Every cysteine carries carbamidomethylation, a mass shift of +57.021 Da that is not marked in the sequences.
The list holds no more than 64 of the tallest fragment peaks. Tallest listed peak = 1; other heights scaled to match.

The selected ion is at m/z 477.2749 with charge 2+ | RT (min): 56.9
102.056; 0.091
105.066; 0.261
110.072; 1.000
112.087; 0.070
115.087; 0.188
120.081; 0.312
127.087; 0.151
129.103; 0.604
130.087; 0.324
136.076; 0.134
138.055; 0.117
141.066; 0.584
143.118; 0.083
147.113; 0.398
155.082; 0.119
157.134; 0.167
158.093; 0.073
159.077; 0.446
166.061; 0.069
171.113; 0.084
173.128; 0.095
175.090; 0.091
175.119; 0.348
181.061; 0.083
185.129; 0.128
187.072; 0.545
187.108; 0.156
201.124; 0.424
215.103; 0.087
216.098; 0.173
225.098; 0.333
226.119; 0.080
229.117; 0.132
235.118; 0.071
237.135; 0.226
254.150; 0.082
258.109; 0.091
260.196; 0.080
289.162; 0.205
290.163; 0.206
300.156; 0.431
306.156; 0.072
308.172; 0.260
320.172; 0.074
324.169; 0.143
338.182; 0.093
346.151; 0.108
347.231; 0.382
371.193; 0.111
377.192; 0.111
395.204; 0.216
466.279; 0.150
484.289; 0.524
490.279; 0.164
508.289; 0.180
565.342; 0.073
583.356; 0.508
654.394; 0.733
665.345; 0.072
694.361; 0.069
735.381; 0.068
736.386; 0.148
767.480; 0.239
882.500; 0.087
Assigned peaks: y1 147.113, y2 260.196, y3 347.231, y4 484.289, y5 583.356, y6 654.394, y7 767.480, y8 882.500, b2 187.072, b3 300.156, b4 371.193, y1-H2O 129.103, y1-NH3 130.087, y4-H2O 466.279, y5-H2O 565.342, a2 159.077, AV-CO internal 143.118, LA-CO internal 157.134, AV internal 171.113, SL-CO internal 173.128, LA internal 185.129, SL internal 201.124, HS internal 225.098, DL internal 229.117, VH internal 237.135, VHS-H2O internal 306.156, AVH internal 308.172, HSL-H2O internal 320.172, VHS internal 324.169, HSL internal 338.182, AVHS internal 395.204, H immonium 110.072
Leading candidate: ADLAVHSLK
Match probability: 99%
Competing matches: none
Modified residues: none
Calculated monoisotopic mass: 952.5342 Da
Error: +1.1 ppm
Order not shown by the fragments: none

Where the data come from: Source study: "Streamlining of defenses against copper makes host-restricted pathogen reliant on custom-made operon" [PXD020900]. The sample was sourced from Bordetella bronchiseptica. Sample details: material: cells; medium: Stainer-Scholte medium. Protease: trypsin. The instrument in this experiment was Q Exactive.